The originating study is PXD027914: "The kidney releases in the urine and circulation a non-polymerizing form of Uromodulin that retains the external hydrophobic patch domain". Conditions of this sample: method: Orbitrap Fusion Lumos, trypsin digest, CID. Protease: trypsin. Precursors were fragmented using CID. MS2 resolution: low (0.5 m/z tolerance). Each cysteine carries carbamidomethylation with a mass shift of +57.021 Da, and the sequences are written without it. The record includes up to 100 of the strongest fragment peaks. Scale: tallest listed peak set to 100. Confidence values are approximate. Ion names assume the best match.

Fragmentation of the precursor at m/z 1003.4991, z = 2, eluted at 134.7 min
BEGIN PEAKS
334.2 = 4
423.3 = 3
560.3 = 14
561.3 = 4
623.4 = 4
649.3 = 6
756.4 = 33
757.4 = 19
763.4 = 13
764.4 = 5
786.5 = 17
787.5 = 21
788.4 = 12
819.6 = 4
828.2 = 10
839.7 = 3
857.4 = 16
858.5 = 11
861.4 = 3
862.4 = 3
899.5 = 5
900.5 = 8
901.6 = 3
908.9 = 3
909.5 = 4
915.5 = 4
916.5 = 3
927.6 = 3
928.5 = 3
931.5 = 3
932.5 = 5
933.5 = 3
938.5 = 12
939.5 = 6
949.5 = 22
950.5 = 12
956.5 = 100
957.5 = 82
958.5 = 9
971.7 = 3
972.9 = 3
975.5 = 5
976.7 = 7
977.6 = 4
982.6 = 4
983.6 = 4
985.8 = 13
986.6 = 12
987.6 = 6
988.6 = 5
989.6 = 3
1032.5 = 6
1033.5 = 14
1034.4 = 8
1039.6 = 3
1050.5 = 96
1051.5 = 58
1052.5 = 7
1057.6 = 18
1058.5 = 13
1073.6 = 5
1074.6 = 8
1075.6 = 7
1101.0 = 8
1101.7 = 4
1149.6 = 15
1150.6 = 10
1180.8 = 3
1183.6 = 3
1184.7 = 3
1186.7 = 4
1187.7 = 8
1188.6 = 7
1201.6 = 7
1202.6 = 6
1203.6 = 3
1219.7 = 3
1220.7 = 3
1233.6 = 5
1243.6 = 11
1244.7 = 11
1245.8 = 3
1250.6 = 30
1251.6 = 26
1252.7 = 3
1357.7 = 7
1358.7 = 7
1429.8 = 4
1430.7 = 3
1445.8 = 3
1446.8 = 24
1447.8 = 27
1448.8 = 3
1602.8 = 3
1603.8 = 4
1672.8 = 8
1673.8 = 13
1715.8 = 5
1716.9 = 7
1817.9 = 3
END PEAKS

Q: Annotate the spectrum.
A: 649.3: y7, 763.4: y8, 949.5: y9, 1050.5: y10, 1149.6: y11, 1250.6: y12, 1446.8: y14, 1672.8: y16, 334.2: b3, 560.3: b5, 756.4: b7, 857.4: b8, 956.5: b9, 1057.6: b10, 1243.6: b11, 1357.7: b12, 1602.8: b15, 1715.8: b16, 931.5: y9-H2O, 932.5: y9-NH3, 1032.5: y10-H2O, 1033.5: y10-NH3, 1233.6: y12-NH3, 1429.8: y14-NH3, 938.5: b9-H2O, 1039.6: b10-H2O, 928.5: a9, 561.3: b5 isotope, 757.4: b7 isotope, 764.4: y8 isotope, 858.5: b8 isotope, 933.5: y9-NH3 isotope, 939.5: b9-H2O isotope, 950.5: y9 isotope, 1034.4: y10-NH3 isotope, 1051.5: y10 isotope, 1058.5: b10 isotope, 1150.6: y11 isotope, 1251.6: y12 isotope, 1430.7: y14-NH3 isotope, 1447.8: y14 isotope

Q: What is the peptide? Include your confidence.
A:
  GYLPEPVTVTWNSGTLTNG (secure, 99%)